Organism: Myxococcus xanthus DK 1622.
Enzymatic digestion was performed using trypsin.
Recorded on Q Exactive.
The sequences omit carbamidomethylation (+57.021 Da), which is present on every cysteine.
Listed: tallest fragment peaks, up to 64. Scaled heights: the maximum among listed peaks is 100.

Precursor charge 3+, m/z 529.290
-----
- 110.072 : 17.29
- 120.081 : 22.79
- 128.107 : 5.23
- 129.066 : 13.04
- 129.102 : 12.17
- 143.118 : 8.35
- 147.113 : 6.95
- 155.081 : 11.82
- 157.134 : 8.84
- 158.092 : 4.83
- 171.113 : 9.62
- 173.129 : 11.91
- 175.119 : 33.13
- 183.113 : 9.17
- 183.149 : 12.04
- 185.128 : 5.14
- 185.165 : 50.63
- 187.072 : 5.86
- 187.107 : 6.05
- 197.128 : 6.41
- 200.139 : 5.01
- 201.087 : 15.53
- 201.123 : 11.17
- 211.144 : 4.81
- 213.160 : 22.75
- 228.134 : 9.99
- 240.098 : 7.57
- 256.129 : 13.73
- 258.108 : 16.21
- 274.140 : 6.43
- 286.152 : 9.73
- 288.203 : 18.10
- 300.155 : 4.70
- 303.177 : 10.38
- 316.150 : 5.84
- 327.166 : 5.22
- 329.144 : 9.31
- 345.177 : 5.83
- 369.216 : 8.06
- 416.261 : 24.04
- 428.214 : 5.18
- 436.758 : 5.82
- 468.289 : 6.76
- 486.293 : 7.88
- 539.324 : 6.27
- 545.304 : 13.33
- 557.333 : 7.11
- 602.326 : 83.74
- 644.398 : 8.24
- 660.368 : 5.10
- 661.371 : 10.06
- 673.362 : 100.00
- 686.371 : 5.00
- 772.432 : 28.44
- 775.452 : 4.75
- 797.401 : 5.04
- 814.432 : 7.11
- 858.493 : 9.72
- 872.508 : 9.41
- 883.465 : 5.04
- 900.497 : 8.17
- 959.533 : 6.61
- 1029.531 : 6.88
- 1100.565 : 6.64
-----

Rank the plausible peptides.
VLSSVAEQVAGEIQR, 0.99

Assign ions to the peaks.
129.066 internal-AG | 143.118 internal-VA-CO | 158.092 y1-NH3+ | 171.113 internal-VA | 173.129 internal-LS-CO | 175.119 y1+ | 183.113 internal-LS-H2O | 185.165 a2+ | 187.072 internal-GE | 187.107 internal-SV | 200.139 internal-QV-CO | 201.087 internal-AE | 201.123 internal-LS | 213.160 b2+ | 228.134 internal-QV | 240.098 internal-EQ-H2O | 256.129 internal-SSV-H2O | 258.108 internal-EQ | 274.140 internal-SSV | 286.152 y2-NH3+ | 300.155 internal-VAE | 303.177 y2+ | 329.144 internal-AEQ | 345.177 internal-SSVA | 369.216 b4-H2O+ | 416.261 y3+ | 428.214 internal-VAEQ | 486.293 b5+ | 539.324 b6-H2O+ | 545.304 y4+ | 557.333 b6+ | 602.326 y5+ | 673.362 y6+ | 686.371 b7+ | 772.432 y7+ | 797.401 b8-NH3+ | 814.432 b8+ | 883.465 y8-NH3+ | 900.497 y8+ | 1029.531 y9+ | 1100.565 y10+

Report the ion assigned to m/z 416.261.
m/z 416.261, ion y3+, the last 3 residues (IQR), charge 1+.

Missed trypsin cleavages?
The peptide contains none.

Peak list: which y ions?
y1, y2, y3, y4, y5, y6, y7, y8, y9 and y10.